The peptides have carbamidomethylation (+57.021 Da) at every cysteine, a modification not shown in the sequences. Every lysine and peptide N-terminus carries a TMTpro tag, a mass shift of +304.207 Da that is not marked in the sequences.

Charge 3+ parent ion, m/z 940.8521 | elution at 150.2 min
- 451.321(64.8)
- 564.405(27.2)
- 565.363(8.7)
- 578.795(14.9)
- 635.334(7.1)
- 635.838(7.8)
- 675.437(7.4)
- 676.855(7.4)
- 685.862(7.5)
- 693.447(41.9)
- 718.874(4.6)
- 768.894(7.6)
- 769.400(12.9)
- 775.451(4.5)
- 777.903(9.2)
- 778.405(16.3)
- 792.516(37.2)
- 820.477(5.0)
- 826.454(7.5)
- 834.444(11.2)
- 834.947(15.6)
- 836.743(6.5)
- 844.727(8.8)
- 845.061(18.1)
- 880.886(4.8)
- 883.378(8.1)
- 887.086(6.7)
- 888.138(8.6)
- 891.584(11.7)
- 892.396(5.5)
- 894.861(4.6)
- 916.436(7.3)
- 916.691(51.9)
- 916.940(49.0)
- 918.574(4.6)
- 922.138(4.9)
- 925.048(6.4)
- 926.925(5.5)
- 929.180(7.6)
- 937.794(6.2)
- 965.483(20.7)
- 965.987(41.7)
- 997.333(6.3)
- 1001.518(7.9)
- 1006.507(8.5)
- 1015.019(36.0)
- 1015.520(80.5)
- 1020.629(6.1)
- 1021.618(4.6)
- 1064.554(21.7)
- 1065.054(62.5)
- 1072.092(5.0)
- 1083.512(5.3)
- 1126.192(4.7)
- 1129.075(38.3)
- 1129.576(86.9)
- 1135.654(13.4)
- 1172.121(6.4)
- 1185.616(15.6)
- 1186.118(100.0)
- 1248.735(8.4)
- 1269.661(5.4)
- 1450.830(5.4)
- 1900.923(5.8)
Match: VIEEEHDITTTLDEVVELK, probability 99%
PTMs: only the fixed ones
Precursor error: +1.5 ppm
Protein match: Circumsporozoite protein (PF3D7_0220000, O96275)
Location: 1057-1075
Taxon: Plasmodium falciparum
Neutral mass: 2819.534 Da
Stretches of unproven order: V1-E4, E5-D7
Assignments:
| m/z | ion |
|---|---|
| 451.32 | y1+ |
| 564.41 | y2+ |
| 693.45 | y3+ |
| 792.52 | y4+ |
| 891.58 | y5+ |
| 1020.63 | y6+ |
| 1135.65 | y7+ |
| 1248.74 | y8+ |
| 1450.83 | y10+ |
| 775.45 | b4+ |
| 578.80 | b7++ |
| 1269.66 | b8+ |
| 635.33 | b8++ |
| 685.86 | b9++ |
| 965.48 | b14++ |
| 1015.02 | b15++ |
| 1064.55 | b16++ |
| 1129.08 | b17++ |
| 1185.62 | b18++ |
| 675.44 | y3-H2O+ |
| 676.86 | b9-H2O++ |
| 777.90 | b11-H2O++ |
| 834.44 | b12-H2O++ |
| 635.84 | b8++ isotope |
| 778.41 | b11-H2O++ isotope |
| 834.95 | b12-H2O++ isotope |
| 965.99 | b14++ isotope |
| 1015.52 | b15++ isotope |
| 1129.58 | b17++ isotope |

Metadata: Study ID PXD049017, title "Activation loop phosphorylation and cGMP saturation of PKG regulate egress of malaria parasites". Organism: Plasmodium falciparum 3D7. Experimental condition: strain: 3D7; material: schizonts; treatment: compound 2 for 2 h then washout for 15 min; extract: phosphopeptides (SMOAC TiO2 and Fe-NTA), high pH reversed-phase fraction; tmt mix: PKG-GFP control, pkg T695A and pkg T695E lines (rapamycin treated), 3 biological x 2 technical replicates; fraction: 4. For digestion, trypsin was used. Instrument and fragmentation method: Orbitrap Eclipse, CID.